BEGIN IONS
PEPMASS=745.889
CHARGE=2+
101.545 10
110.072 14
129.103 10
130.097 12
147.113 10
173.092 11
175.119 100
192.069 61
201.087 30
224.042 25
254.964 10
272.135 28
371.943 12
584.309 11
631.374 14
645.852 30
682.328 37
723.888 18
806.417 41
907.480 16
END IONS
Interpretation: AELNRTPSFSVNR (prob. 90%)
Modifications: none
Share of listed intensity explained: 50%
Cleavages seen: 4 of 12
Fragment assignments: 173.092 a(2), 175.119 y(1), 201.087 b(2), 272.135 y(2)-NH3, 584.309 b(5), 645.852 y(11)++, 806.417 y(7)

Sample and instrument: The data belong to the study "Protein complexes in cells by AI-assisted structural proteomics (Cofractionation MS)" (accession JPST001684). Taxonomy: Bacillus subtilis subsp. subtilis str. 168. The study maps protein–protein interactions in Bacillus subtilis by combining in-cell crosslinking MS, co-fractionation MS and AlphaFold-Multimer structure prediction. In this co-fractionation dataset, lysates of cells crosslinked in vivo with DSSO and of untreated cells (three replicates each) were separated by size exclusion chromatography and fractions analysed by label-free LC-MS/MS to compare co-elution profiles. Sample details: strain: 168. The enzyme used for digestion was trypsin. Data were collected on Q Exactive.